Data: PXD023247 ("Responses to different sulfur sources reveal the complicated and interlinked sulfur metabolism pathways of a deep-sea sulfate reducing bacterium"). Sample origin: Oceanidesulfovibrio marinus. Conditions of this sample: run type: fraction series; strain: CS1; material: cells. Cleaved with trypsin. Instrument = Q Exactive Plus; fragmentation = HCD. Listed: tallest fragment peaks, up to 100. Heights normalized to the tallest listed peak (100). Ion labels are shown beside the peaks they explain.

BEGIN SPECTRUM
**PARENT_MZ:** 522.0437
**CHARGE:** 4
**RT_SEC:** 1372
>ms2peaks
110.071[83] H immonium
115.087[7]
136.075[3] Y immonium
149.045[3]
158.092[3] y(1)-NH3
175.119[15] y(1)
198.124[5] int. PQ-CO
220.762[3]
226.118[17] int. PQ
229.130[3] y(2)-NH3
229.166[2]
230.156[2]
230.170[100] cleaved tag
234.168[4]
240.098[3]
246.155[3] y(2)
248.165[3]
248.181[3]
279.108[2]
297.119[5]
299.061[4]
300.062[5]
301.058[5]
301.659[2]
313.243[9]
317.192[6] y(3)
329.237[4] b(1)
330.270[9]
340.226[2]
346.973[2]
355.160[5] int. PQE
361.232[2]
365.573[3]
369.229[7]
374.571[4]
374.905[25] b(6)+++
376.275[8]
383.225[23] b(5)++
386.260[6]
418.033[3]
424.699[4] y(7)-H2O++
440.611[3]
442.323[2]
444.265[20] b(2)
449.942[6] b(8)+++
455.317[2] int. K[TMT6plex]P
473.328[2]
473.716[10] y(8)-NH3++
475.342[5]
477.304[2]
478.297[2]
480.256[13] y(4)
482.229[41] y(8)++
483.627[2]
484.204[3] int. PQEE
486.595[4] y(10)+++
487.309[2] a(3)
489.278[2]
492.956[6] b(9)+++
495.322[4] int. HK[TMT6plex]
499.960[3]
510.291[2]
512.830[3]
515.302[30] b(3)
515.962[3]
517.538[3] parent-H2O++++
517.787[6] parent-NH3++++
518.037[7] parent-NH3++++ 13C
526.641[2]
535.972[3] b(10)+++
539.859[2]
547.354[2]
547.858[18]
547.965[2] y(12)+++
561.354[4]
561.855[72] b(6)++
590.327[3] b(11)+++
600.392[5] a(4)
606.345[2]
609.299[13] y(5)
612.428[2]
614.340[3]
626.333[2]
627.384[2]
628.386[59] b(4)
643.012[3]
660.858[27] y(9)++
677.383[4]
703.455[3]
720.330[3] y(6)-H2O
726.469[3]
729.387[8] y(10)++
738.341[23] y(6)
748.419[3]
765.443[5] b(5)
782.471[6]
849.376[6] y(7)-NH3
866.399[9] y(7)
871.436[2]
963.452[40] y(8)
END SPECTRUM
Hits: {"[TMT6plex]-VDALHK[TMT6plex]PQEEYAAR": "almost certain, 99%"}
Mass error: +1.8 ppm
Share of listed intensity explained: 79%
Source protein: CoA protein activase (DQK91_20115, A0A6P1ZAP5)
Protein positions: 662-675
Taxon: Oceanidesulfovibrio marinus
Precursor neutral mass: 2084.146 Da